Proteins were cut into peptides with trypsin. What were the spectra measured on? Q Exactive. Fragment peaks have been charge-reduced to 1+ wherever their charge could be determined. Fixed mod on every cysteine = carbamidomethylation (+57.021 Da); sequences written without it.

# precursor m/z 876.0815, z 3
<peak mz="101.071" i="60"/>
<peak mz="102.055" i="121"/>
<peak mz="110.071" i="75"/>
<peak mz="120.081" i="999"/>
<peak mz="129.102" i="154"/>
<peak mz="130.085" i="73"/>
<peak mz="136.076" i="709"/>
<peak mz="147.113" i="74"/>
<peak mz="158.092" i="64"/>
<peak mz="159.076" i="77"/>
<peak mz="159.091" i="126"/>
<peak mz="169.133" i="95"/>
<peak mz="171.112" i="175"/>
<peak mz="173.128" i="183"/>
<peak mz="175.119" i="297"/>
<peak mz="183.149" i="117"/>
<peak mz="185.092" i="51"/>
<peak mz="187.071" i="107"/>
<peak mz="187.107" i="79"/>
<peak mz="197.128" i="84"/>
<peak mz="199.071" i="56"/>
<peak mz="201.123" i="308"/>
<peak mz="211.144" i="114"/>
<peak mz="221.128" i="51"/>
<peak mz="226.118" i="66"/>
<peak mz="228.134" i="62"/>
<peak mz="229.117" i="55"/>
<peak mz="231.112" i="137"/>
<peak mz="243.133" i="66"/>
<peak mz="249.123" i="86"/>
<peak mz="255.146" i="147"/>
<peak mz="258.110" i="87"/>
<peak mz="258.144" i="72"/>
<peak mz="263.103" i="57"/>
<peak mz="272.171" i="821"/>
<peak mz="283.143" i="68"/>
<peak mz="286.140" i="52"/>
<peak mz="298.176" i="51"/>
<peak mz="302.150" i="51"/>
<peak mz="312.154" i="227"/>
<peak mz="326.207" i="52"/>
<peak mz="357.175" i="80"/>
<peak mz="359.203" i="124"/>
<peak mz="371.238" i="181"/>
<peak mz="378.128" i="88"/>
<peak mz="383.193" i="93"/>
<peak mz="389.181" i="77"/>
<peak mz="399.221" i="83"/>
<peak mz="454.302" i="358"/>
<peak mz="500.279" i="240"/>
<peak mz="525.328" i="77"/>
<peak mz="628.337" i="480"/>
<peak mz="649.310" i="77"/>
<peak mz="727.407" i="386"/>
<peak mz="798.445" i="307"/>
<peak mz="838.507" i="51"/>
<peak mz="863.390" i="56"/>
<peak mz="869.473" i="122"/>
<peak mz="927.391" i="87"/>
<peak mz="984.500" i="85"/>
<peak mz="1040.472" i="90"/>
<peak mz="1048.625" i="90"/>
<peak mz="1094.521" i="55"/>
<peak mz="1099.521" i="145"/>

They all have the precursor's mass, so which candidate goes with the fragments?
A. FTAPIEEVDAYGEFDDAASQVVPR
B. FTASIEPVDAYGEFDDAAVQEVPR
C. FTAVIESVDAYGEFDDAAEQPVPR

FTASIEPVDAYGEFDDAAVQEVPR, choice B. Matched ions (b and y): 4 for A, 12 for B and 4 for C.

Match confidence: 99%
Marked peaks: 120.081 immonium F; 272.171 y2; 136.076 immonium Y; 628.337 y5; 727.407 y6; 201.123 int(SI); 798.445 y7; 175.119 y1; 500.279 y4; 312.154 int(PVD); 173.128 int(SI-28); 371.238 y3; 171.112 int(AV); 255.146 y2-17; 1099.521 y10; 231.112 b2-18; 869.473 y8; 102.055 immonium E; 187.071 int(DA); 169.133 int(PV-28); 383.193 int(PVDA); 378.128 int(FDD); 249.123 b2; 984.500 y9; 197.128 int(PV); 357.175 int(VQE); 159.076 int(AS); 649.310 b6; 389.181 b4-18; 243.133 int(IE); 158.092 y1-17; 228.134 int(VQ); 101.071 immonium Q; 263.103 int(FD); 229.117 int(EV); 286.140 int(VDA); 221.128 a2; 302.150 b3-18